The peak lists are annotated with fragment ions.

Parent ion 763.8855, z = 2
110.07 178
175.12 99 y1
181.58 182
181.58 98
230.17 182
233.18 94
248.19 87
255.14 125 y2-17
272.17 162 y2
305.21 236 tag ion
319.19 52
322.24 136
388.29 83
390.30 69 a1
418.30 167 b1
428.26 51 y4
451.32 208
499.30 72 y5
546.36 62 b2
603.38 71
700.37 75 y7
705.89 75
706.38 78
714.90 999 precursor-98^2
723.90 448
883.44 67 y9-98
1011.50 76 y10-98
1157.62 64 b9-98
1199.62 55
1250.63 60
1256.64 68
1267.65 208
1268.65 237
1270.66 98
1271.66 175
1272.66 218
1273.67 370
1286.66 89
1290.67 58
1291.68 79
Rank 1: (tmtpro)-LQNS(ph)NSAGVPR
Confidence in the match: very likely, 95%
Chemical formula: C54[13C]7H105N18[15N]2O23P | Intensity explained: 39% | Backbone bonds with an ion: 7 of 10 | Order taken from the database: N3-S4, N5-S6, G8-V9

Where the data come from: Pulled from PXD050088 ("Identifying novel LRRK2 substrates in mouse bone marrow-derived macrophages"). Sample from Mus musculus. Experimental condition: material: bone marrow-derived macrophages. Protease used: trypsin. Mass spectrometer: Orbitrap Eclipse. Fragmentation method: HCD.